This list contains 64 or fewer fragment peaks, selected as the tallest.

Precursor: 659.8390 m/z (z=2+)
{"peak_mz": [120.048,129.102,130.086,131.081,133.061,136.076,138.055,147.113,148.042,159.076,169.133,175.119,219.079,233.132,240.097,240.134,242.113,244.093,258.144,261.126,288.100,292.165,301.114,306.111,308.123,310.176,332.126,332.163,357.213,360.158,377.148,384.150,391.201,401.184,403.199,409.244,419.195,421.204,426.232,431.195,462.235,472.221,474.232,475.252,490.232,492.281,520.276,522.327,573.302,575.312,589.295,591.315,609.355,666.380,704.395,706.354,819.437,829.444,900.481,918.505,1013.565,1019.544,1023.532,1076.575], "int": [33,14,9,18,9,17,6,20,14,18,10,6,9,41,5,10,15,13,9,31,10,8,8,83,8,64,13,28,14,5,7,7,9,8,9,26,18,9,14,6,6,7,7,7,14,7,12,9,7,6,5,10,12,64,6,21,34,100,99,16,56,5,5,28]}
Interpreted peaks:
- y1, 147.113
- y2, 310.176
- y3, 409.244
- y4, 522.327
- y5, 609.355
- y6, 666.380
- y7, 829.444
- y8, 900.481
- y9, 1013.565
- b2, 159.076
- b3, 306.111
- b4, 419.195
- b5, 490.232
- y1-H2O, 129.102
- y1-NH3, 130.086
- y2-H2O, 292.165
- b3-CH4SO, 242.113
- b3-H2O, 288.100
- b4-H2O, 401.184
- b5-CH4SO, 426.232
- b5-H2O, 472.221
- b6-CH4SO, 589.295
- a2, 131.081
- a4, 391.201
- a5, 462.235
- int(AM[+15.9949]), 219.079
- int(M[+15.9949]L-CO), 233.132
- int(GSL-H2O), 240.134
- int(GSL), 258.144
- int(M[+15.9949]L), 261.126
- int(YGS), 308.123
- int(AM[+15.9949]L), 332.163
- int(GSLV), 357.213
- int(AM[+15.9949]LA), 403.199
- int(YGSL), 421.204
- imm(Y), 136.076
Best hit: SAM[+15.9949]LAYGSLVYK
Estimated confidence: 99%
Formula: C60H95N13O18S; Error: -0.3 ppm; Matched intensity: 74%; Cleavages seen: 10 of 11; Order not shown by the fragments: S1-A2

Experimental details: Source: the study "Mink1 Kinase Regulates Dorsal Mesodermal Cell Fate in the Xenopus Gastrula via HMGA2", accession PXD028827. Biological source: Xenopus tropicalis. The sample: material: whole embryo lysate, soluble fraction; genotype: wild type; treatment: uninjected control; time: stage 12. The instrument was LTQ Orbitrap Elite.